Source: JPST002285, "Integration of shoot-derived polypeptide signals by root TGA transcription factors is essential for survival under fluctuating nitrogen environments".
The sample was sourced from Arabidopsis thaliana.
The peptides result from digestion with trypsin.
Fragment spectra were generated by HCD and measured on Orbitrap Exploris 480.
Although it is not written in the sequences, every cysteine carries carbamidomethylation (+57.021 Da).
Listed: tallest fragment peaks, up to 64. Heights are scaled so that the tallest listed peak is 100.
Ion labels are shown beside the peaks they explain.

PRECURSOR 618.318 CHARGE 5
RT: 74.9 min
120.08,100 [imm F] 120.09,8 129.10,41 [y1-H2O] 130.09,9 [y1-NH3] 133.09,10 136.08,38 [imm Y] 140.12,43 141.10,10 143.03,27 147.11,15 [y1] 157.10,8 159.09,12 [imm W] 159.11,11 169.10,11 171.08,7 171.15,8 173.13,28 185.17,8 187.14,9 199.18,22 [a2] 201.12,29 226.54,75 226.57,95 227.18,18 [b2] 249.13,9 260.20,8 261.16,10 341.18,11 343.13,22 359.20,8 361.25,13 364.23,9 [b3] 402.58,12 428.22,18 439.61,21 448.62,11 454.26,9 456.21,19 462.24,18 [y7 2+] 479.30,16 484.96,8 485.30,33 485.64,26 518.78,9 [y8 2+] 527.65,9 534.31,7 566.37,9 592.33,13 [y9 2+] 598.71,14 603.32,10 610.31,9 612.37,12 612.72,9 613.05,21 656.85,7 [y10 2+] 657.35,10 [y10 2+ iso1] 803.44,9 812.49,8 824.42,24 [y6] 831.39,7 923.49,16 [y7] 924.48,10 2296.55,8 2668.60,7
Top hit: ILHFSTLEDKVYQSNEFLVGDRYWK
Estimated confidence: good, 90%
Competing matches: -
Modifications: none; Matched intensity: 31%; Precursor neutral mass: 3086.554 Da; Order not fixed by the main ion series: F4-N15, G20-W24